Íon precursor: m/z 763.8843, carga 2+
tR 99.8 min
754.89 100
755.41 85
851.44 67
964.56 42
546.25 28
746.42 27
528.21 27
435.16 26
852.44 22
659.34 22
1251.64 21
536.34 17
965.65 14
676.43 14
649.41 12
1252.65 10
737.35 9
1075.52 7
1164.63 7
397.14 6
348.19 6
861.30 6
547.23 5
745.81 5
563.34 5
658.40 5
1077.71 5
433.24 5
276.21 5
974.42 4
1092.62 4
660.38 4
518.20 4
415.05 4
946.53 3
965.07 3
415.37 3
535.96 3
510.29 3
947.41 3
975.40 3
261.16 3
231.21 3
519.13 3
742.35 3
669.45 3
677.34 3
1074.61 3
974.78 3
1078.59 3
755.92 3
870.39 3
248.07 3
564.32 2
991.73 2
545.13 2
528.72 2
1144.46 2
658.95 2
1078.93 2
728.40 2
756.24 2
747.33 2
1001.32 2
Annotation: 261.16 (y2) | 348.19 (y3) | 435.16 (y4) | 536.34 (y5) | 649.41 (y6) | 851.44 (y8) | 964.56 (y9) | 1077.71 (y10) | 1164.63 (y11) | 1251.64 (y12) | 276.21 (b2) | 563.34 (b5) | 676.43 (b6) | 1092.62 (b10) | 518.20 (y5-H2O) | 946.53 (y9-H2O) | 433.24 (b4-NH3) | 546.25 (b5-NH3) | 658.40 (b6-H2O) | 659.34 (b6-NH3) | 1074.61 (b10-H2O) | 1075.52 (b10-NH3) | 746.42 (b7-NH3 or y7-H2O) | 754.89 (precursor-H2O++) | 547.23 (b5-NH3 isotope) | 564.32 (b5 isotope) | 660.38 (b6-NH3 isotope) | 677.34 (b6 isotope) | 852.44 (y8 isotope) | 1078.59 (y10 isotope) | 1252.65 (y12 isotope)
Best match: QFSSLLSDLTSSNK (99%)
Modified residues: none
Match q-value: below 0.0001
Order not fixed by the main ion series: Q1-F2, S7-D8, N13-K14

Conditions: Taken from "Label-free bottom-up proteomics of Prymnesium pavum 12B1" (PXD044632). The origin of the sample is Prymnesium parvum. Sample conditions: strain: 12B1; material: lyophilized cell pellet; extract: tryptic peptides (urea/SDS lysate). The proteins had been digested by trypsin. The measurements used Orbitrap Fusion as the mass spectrometer and CID for fragmentation. Fragment masses are of low resolution, good to about 0.5 m/z.